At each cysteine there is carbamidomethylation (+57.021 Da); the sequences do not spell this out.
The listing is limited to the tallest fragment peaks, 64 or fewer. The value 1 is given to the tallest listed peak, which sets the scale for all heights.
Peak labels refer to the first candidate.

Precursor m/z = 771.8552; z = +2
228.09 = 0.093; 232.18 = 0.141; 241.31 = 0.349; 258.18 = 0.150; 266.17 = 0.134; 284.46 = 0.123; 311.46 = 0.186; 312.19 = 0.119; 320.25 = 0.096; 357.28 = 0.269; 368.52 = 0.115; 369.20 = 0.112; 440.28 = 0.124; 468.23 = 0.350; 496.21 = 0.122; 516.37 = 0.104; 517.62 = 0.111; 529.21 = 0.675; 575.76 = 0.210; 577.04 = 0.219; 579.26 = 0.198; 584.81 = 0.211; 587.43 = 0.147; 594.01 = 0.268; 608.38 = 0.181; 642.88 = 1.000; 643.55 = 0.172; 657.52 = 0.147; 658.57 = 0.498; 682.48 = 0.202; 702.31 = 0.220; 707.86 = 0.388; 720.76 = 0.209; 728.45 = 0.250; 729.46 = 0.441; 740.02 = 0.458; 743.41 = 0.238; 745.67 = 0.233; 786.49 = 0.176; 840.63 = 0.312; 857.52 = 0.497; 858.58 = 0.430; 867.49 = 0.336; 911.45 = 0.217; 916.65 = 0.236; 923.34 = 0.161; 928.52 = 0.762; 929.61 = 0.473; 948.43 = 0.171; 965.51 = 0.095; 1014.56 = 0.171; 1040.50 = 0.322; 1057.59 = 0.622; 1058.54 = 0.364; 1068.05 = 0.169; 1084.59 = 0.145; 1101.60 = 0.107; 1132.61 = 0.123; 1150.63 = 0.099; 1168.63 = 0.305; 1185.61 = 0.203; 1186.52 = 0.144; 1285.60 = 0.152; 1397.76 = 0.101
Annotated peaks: 658.57 (y6+); 729.46 (y7+ +A); 857.52 (y8+ +Q); 928.52 (y9+ +A); 1057.59 (y10+ +E); 1185.61 (y11+ +Q); 642.88 (y12++ +V); 1014.56 (b9+); 1101.60 (b10+ +S); 266.17 (y2-H2O+); 1040.50 (y10-NH3+); 1168.63 (y11-NH3+); 468.23 (b4-H2O+); 867.49 (b8-H2O+); 1084.59 (b10-NH3+); 587.43 (a5+); 786.49 (a7+); 529.21 (y10++ or y5+); 929.61 (y9+ isotope); 1058.54 (y10+ isotope); 1186.52 (y11+ isotope)
Best hit: EEVQEAQAESSAHK
P(correct): 99%
Modified residues: none | Precursor error: +0.0 ppm | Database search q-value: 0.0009 | Observed mass: 1541.696 Da | Order not shown by the fragments: S11-K14

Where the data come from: Proteins were proteolysed with trypsin. Instrument = LTQ Orbitrap Velos. MS2 resolution: low (0.5 m/z tolerance).